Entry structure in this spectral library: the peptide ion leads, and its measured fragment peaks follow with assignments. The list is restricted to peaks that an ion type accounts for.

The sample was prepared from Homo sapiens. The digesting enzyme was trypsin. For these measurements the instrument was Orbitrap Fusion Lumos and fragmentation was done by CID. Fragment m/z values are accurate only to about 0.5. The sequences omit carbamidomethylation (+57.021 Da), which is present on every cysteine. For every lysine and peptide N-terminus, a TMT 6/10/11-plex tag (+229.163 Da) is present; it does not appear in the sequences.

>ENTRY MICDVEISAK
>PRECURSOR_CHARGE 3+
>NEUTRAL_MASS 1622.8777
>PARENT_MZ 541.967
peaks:
324.3 / 12 y4++
376.3 / 82 y1+
377.5 / 5 y1+ isotope
388.8 / 6 y5++
424.8 / 23 b5++
447.4 / 62 y2+
448.3 / 4 y2+ isotope
489.3 / 43 b6++
516.3 / 7 y3-H2O+
534.4 / 71 y3+
580.4 / 38 b8-H2O++
589.4 / 88 b8++
615.9 / 100 b9-H2O++
624.9 / 18 b9++
647.4 / 11 y4+
749.4 / 11 b4+
776.5 / 4 y5+
848.5 / 16 b5+
977.5 / 58 b6+
978.5 / 7 b6+ isotope
Match confidence: 0.99